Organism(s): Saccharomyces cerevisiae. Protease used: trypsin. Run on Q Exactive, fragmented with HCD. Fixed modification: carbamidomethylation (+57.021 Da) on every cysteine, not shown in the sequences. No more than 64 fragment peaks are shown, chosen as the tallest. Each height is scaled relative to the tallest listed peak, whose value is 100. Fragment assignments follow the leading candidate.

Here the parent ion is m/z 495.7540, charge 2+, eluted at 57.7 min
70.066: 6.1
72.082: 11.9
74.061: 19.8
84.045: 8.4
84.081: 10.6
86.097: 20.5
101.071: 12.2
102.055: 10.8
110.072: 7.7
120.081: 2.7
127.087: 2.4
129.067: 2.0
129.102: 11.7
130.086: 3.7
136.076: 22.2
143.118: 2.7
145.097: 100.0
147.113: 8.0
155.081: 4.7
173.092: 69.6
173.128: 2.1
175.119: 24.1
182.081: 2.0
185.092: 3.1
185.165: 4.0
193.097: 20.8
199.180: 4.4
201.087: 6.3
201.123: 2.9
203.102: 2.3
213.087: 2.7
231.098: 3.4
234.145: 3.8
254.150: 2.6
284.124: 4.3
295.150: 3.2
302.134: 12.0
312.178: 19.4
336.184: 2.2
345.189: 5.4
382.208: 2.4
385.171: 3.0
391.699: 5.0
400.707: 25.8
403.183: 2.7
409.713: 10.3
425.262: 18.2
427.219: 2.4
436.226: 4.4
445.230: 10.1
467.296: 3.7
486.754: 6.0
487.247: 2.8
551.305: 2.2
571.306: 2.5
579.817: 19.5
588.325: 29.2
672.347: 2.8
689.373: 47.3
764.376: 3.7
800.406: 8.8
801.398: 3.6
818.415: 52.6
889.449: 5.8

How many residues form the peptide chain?
8 amino acid residues.

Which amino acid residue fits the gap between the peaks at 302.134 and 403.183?
A difference of 101.049 is observed; it matches threonine (T), residue mass 101.048.

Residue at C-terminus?
R = arginine.

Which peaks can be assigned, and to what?
a(2) (145.097); b(2) (173.092); y(6) (818.415); y(5) (689.373); y(4) (588.325); y(6)-H2O 2+ (400.707); y(1) (175.119); imm(Y) (136.076); imm(L/I) (86.097); a(1) (74.061); y(2) (312.178); y(3) (425.262); b(3) (302.134); imm(E) (102.055); y(6) 2+ (409.713); y(7) 2+ (445.230); y(6)-H2O (800.406); imm(E-H2O) (84.045); imm(H) (110.072); int. AE (201.087); y(7) (889.449); y(5) 2+ (345.189); b(2)-H2O (155.081); y(7)-H2O 2+ (436.226); b(3)-H2O (284.124); int. ET (231.098); y(2)-NH3 (295.150); b(4)-H2O (385.171); y(5)-NH3 (672.347); b(4) (403.183); int. ET-H2O (213.087); int. ET-CO (203.102); y(5)-H2O 2+ (336.184)

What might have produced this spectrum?
TAETYLHR, probability 0.99

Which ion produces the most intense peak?
m/z 145.097 = a(2); the first 2 residues (TA), charge 1+, minus CO.

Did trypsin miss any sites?
No, none.